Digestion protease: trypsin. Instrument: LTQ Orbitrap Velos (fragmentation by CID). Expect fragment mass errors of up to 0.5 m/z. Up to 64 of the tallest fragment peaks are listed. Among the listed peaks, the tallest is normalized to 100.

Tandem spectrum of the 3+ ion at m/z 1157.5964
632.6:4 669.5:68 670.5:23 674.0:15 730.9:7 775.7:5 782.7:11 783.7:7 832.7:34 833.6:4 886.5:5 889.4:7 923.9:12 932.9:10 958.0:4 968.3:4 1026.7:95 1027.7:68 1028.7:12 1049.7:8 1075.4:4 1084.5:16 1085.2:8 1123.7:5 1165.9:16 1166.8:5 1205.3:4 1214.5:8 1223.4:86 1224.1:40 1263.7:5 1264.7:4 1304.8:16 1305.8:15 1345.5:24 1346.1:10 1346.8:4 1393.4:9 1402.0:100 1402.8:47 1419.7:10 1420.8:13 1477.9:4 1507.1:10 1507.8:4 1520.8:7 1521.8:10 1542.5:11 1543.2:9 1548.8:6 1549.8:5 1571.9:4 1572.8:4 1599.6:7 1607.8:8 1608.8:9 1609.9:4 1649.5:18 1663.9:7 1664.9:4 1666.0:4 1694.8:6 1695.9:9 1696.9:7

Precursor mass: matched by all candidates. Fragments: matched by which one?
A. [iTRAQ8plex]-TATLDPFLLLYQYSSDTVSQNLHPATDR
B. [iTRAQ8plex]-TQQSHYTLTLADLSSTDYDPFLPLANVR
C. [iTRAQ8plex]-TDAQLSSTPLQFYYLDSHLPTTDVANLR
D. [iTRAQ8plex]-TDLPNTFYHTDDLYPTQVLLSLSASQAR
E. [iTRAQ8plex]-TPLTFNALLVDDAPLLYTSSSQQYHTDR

Candidate B.

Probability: 99%
Interpreted peaks:
m/z 632.6: b8²⁺
m/z 669.5: y6
m/z 670.5: y6 isotope
m/z 674.0: b9-H2O²⁺
m/z 782.7: y7
m/z 783.7: y7 isotope
m/z 832.7: b12²⁺
m/z 886.5: b5
m/z 932.9: b14²⁺
m/z 1026.7: y9
m/z 1027.7: y9 isotope
m/z 1049.7: b6
m/z 1084.5: b17²⁺
m/z 1123.7: y10-H2O
m/z 1165.9: b18²⁺
m/z 1223.4: b19²⁺
m/z 1263.7: b8
m/z 1264.7: b8 isotope
m/z 1304.8: y11
m/z 1305.8: y11 isotope
m/z 1345.5: b21²⁺
m/z 1402.0: b22²⁺
m/z 1419.7: y12
m/z 1477.9: b10
m/z 1507.1: b24²⁺
m/z 1520.8: y13
m/z 1542.5: b25²⁺
m/z 1548.8: b11
m/z 1549.8: b11 isotope
m/z 1599.6: b26²⁺
m/z 1607.8: y14
m/z 1608.8: y14 isotope
m/z 1663.9: b12
m/z 1664.9: b12 isotope
m/z 1694.8: y15